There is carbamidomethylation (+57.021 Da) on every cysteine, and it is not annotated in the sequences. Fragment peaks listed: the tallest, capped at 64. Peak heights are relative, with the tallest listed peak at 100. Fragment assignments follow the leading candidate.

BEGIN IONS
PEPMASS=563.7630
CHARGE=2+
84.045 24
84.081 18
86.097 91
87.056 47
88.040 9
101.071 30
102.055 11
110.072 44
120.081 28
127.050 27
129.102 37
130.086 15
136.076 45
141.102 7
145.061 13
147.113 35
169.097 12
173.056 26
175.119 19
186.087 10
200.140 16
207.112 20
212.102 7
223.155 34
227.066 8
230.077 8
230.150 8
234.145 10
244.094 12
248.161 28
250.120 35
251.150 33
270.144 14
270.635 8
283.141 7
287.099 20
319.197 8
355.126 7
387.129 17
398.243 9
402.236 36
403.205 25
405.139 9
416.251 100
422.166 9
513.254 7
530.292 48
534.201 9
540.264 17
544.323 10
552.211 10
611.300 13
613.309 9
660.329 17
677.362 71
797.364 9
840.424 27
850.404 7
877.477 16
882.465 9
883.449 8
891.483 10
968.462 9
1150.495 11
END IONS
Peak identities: immonium K-NH3 = 84.08, immonium N = 87.06, immonium D = 88.04, immonium F = 120.08, y1-H2O+ = 129.10, y1-NH3+ = 130.09, immonium Y = 136.08, a2+ = 145.06, y1+ = 147.11, b2+ = 173.06, y2-H2O+ = 230.15, y2+ = 248.16, int. PAT = 270.14, int. NPA = 283.14, b3+ = 287.10, y3+ = 319.20, y4-H2O+ = 398.24, y4+ = 416.25, y5+ = 530.29, y6-NH3+ = 660.33, y6+ = 677.36, y7+ = 840.42
Putative peptide: GDNYFNPATK
Match probability: 99%
Could also be: none found
PTMs: none; Theoretical neutral mass: 1125.5091 Da; Precursor mass error: +2.1 ppm; Bond coverage: 8 of 9; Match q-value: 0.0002; Protein: Elongation factor 2 (BJF96_g2398, A0A2J8CTE7); Residues: 248-257; Termini: one end was not made by the enzyme

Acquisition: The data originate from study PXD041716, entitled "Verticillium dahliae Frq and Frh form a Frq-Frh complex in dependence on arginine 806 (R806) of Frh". The specimen is from Verticillium dahliae JR2. Sample conditions: strain: JR2; material: mycelium; medium: simulated xylem medium; time: 2 days; extract: GFP pull-down eluate. The protease used was trypsin. Instrument | Q Exactive HF. Charge deconvolution was applied to those fragments whose charge was readable.